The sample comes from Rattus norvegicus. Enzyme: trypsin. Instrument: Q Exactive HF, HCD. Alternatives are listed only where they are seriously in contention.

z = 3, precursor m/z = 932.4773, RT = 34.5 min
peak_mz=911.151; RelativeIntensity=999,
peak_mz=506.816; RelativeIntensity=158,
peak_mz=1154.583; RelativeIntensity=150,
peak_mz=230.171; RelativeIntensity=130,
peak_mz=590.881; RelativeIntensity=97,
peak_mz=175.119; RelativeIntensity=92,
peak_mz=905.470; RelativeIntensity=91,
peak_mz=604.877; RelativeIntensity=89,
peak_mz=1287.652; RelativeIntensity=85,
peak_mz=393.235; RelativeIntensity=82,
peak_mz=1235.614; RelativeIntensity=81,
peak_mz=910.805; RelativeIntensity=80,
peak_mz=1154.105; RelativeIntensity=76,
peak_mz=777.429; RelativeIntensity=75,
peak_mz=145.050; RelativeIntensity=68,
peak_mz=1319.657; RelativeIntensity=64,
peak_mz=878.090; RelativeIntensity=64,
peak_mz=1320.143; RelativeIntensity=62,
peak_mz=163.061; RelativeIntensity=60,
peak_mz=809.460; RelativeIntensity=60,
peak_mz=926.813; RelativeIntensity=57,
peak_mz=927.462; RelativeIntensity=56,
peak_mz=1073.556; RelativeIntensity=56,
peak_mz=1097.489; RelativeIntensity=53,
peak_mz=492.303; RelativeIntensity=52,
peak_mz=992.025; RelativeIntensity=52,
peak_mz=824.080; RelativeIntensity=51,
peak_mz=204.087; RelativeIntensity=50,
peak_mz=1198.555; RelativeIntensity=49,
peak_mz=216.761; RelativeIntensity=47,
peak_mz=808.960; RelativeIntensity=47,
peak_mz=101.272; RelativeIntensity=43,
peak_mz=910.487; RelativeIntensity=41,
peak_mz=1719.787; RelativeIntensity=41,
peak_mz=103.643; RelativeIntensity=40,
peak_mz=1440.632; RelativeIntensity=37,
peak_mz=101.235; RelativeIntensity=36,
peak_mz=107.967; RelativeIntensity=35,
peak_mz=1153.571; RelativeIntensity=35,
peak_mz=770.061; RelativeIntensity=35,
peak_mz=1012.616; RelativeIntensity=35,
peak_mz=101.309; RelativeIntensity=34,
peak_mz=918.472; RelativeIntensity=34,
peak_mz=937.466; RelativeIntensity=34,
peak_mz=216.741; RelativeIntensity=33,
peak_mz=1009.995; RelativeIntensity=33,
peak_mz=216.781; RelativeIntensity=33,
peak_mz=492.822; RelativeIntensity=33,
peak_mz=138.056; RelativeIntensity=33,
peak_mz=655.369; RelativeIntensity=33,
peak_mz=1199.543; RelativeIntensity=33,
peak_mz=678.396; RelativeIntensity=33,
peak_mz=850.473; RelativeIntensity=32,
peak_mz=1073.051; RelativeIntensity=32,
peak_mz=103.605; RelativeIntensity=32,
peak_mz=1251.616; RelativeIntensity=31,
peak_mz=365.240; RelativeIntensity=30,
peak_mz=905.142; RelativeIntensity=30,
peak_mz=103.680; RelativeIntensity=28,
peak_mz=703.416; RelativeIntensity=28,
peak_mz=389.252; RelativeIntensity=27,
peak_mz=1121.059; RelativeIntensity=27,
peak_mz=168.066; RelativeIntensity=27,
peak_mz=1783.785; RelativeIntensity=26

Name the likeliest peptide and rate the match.
(tmt)-YVYK(tmt)PVM(ox)NQTC(cam)C(cam)PQYTIR 99%

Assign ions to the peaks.
175.12 [y1]; 389.25 [y3]; 777.43 [y6]; 937.47 [y7]; 1097.49 [y8]; 1440.63 [y11]; 1783.79 [y14]; 393.24 [b1]; 492.30 [b2]; 655.37 [b3]; 1012.62 [b4]; 506.82 [b4²⁺]; 604.88 [b6²⁺]; 678.40 [b7²⁺]; 1010.00 [b12²⁺]; 365.24 [a1]; 926.81 [prec-NH3³⁺]; 230.17 [cleaved tag]